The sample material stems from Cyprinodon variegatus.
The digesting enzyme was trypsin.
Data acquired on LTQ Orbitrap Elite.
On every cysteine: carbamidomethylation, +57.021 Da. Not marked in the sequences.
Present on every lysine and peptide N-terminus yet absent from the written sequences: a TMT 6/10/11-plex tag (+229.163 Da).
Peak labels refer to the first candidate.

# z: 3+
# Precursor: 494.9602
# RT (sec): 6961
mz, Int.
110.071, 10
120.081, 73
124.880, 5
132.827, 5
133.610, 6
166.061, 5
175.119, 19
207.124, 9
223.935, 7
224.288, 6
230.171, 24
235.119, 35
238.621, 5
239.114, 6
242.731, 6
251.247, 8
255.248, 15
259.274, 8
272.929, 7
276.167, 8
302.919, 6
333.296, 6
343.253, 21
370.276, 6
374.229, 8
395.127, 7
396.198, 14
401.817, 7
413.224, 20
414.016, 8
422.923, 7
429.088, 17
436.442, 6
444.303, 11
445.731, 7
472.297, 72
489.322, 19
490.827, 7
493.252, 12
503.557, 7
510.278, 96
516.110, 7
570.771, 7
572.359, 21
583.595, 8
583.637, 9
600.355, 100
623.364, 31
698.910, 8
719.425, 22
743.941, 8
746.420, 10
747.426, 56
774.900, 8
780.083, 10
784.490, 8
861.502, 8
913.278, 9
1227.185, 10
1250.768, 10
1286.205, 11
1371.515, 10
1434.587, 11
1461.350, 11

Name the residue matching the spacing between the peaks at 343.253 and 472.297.
Gap of 129.044 observed, consistent with residue mass 129.043 for glutamate (E).

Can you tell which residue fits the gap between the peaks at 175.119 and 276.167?
Delta = 101.048; match: threonine (T) (residue mass 101.048).

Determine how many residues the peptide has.
The peptide is 10 residues long.

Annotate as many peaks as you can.
  175.119 y1
  276.167 y2
  413.224 y3
  510.278 y4
  623.364 y5
  343.253 b1
  472.297 b2
  600.355 b3
  747.426 b4
  396.198 y3-NH3
  493.252 y4-NH3
  719.425 y6-NH3
  444.303 a2
  572.359 a3
  207.124 PH-CO internal
  235.119 PH internal
  239.114 HT internal
  110.071 imm. H
  120.081 imm. F
  230.171 whole tag

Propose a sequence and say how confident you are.
LEQFILPHTR
How sure: 99%

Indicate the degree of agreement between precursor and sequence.
The mass error is +2.0 ppm, as the calculated m/z is 494.9592.